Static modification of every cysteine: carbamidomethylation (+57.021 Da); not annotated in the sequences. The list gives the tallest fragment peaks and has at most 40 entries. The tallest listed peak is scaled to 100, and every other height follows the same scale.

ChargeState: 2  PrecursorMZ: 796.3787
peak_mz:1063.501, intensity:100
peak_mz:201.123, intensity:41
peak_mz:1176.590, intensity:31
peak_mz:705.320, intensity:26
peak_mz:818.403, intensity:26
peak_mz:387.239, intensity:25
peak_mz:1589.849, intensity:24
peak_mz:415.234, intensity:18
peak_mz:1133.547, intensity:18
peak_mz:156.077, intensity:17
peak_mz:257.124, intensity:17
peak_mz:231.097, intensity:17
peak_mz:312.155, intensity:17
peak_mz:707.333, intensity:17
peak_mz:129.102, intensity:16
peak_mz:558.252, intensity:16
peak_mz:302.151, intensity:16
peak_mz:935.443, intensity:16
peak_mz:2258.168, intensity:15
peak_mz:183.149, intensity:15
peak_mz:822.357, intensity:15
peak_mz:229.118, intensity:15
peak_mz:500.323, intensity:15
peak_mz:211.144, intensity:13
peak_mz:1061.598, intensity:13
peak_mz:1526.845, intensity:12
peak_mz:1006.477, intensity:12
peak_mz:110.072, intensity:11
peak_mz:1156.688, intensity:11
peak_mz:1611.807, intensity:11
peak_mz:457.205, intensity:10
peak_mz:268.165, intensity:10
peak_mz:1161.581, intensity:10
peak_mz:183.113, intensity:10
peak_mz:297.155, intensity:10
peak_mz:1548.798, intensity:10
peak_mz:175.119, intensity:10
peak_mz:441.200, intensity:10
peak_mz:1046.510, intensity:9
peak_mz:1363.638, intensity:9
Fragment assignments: immonium H (110.072), y1+ (156.077), a2+ (201.123), b2+ (229.118), y2+ (257.124), b3-H2O+ (312.155), b4-H2O+ (441.200), y4+ (457.205), y5+ (558.252), y6+ (705.320), y7+ (818.403), y9+ (1046.510), y10+ (1133.547), y12+ (1363.638)
Rank 1: EVTESDIIFTAETH - very high
Modifications: none; Molecular formula: C69H106N16O27; Share of listed intensity explained: 34%; Bond coverage: 9 of 13; Peptide ends: one end was not made by the enzyme; Order taken from the database: E1-V2, T3-E4, D6-I7, A11-E12

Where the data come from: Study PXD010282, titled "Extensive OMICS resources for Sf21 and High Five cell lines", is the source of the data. The study's record names Spodoptera frugiperda and Trichoplusia ni. Experimental condition: strain: Sf21; material: cells; extract: tryptic peptides, high pH reversed-phase prefractionated; method: MaxQuant Andromeda peak list, HCD FTMS. Peptides were generated by digestion with trypsin. Charge deconvolution was applied to those fragments whose charge was readable.